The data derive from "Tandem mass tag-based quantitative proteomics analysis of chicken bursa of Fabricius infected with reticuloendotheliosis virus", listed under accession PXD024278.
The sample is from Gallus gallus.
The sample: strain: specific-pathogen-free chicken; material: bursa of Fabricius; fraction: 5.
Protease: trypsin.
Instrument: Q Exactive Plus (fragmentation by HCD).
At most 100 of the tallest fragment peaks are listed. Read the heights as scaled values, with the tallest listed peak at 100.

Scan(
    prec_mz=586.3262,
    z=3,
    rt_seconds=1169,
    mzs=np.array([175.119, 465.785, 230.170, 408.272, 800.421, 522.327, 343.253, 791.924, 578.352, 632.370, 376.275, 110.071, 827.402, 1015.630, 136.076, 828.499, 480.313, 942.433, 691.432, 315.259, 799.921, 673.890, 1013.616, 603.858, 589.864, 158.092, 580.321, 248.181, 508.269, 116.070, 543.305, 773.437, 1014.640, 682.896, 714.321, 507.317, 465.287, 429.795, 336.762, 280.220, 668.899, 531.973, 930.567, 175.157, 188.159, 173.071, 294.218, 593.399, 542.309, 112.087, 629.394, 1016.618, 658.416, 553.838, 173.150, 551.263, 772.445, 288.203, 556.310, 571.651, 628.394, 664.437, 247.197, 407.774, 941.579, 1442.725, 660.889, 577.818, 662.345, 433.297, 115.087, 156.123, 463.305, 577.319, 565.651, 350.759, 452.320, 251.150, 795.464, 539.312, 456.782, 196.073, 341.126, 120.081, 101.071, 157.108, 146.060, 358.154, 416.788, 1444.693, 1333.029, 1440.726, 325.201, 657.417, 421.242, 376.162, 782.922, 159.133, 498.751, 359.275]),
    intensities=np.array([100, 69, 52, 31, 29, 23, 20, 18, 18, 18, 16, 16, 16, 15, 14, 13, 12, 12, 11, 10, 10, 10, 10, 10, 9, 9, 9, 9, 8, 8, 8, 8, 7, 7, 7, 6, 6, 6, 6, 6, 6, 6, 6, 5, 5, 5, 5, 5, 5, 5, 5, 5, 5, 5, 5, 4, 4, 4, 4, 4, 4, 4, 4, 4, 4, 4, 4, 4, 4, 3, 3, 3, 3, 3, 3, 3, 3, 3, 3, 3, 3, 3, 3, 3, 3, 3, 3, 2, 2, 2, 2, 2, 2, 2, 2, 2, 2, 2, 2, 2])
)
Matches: {"(tmt)-K(tmt)LDDLYGTW(diox)R": "90%"}
PTMs: a TMT 6/10/11-plex tag on the N-terminus, a TMT 6/10/11-plex tag on K1 and dioxidation on W9
Precursor mass error: +0.4 ppm
Matched intensity: 49%
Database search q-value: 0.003
Precursor neutral mass: 1755.957 Da
Marked peaks: R-NH3 immonium at 112.087; Y immonium at 136.076; y1-H2O at 157.108; y1-NH3 at 158.092; y1 at 175.119; whole tag at 230.170; b1++ at 294.218; b2++ at 350.759; y2-NH3 at 376.162; b3++ at 408.272; b4-H2O++ at 456.782; b4++ at 465.785; b5++ at 522.327; p-H2O+++ at 580.321; b6++ at 603.858; b7++ at 632.370; b8-H2O++ at 673.890; b8++ at 682.896; y5 at 714.321; b9-H2O++ at 782.922; b9++ at 791.924; y6 at 827.402; b4 at 930.567; y7 at 942.433